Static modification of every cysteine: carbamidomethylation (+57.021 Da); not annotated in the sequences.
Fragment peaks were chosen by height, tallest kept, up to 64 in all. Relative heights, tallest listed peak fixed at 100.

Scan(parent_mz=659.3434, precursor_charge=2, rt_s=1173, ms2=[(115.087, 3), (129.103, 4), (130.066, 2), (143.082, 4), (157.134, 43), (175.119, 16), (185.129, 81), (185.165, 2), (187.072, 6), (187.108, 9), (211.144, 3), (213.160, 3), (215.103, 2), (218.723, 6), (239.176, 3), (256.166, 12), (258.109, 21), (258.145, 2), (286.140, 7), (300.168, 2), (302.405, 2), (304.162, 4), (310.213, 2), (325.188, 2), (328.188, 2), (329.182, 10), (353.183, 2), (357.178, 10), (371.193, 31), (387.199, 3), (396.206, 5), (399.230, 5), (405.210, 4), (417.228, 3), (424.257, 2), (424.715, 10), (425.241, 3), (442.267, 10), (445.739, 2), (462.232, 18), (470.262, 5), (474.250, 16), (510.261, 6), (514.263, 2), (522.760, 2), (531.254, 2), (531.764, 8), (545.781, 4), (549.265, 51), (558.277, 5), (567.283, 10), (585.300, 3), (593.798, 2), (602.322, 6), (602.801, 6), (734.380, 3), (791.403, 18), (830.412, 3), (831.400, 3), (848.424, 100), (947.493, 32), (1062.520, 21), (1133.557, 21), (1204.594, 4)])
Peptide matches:
1. LAADVGK(gg)SGTER | confident
Elemental formula: C53H92N18O21
Calculated monoisotopic mass: 1316.6684 Da
Precursor error: +2.9 ppm
Matched intensity: 88%
Bond coverage: 11 of 11
Protein: ADP/ATP translocase 3 (SLC25A6, P12236)
Species: Homo sapiens
Precursor neutral mass: 1316.672 Da
Residues whose order the peaks leave open: none
Labelled peaks: 115.09 int. AA-CO, 143.08 int. AA, 157.13 a2, 175.12 y1, 185.13 b2, 187.07 int. AD, 187.11 int. DV-CO, 215.10 int. DV, 256.17 b3, 258.11 int. AAD, 286.14 int. ADV, 300.17 int. GK(gg), 304.16 y2, 353.18 b4-H2O, 357.18 int. AADV, 371.19 b4, 387.20 y3-H2O, 396.21 y6++, 405.21 y3, 424.72 y7++, 442.27 a5, 462.23 y4, 470.26 b5, 474.25 y8++, 514.26 int. DVGK(gg), 522.76 y9-H2O++, 531.25 y5-H2O, 531.76 y9++, 549.27 y5, 558.28 y10-H2O++, 567.28 y10++, 593.80 y11-H2O++, 602.80 y11++, 791.40 y6, 830.41 y7-H2O, 831.40 y7-NH3, 848.42 y7, 947.49 y8, 1062.52 y9, 1133.56 y10, 1204.59 y11

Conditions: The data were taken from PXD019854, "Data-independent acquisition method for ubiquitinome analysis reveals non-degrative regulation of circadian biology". The sample under study is from Homo sapiens. Lysis in SDC buffer, reduction/alkylation, trypsin/LysC digestion; basic reversed-phase fractionation into 96 fractions concatenated into pools; K-ε-GG antibody diGly enrichment; nanoLC (50 cm C18) on Q Exactive HF-X, DDA Top12 HCD for library. Sample conditions: strain: U2OS; material: cells; treatment: MG132 (proteasome inhibitor); dose: 10 µM; time: 4 h; medium: DMEM with 10% fetal bovine serum; extract: diGly (K-ε-GG) antibody enrichment; fraction: pool P2. Proteins were proteolysed with trypsin. The fragmentation method was HCD.